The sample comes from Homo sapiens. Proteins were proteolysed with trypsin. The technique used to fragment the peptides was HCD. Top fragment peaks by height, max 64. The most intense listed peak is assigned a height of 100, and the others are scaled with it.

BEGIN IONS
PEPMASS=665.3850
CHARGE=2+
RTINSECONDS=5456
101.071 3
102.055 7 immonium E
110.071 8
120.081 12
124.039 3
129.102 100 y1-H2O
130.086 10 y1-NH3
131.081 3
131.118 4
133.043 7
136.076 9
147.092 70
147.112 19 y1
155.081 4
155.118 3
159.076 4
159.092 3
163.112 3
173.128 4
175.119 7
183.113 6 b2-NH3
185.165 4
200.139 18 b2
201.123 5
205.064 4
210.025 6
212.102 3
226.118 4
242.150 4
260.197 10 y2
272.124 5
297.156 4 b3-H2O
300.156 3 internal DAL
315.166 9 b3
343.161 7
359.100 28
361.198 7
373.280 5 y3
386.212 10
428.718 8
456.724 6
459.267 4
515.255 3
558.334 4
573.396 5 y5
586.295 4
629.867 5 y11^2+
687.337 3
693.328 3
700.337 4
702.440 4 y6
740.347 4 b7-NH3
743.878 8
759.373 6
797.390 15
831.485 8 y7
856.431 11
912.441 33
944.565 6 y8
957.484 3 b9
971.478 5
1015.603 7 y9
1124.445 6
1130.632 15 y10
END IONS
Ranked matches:
1. AKDALEESLLLK, high, 99%
Mods: none | Chemical formula: C59H104N14O20 | Calculated monoisotopic mass: 1328.7551 Da | Explained intensity: 41% | Order not shown by the fragments: S8-L9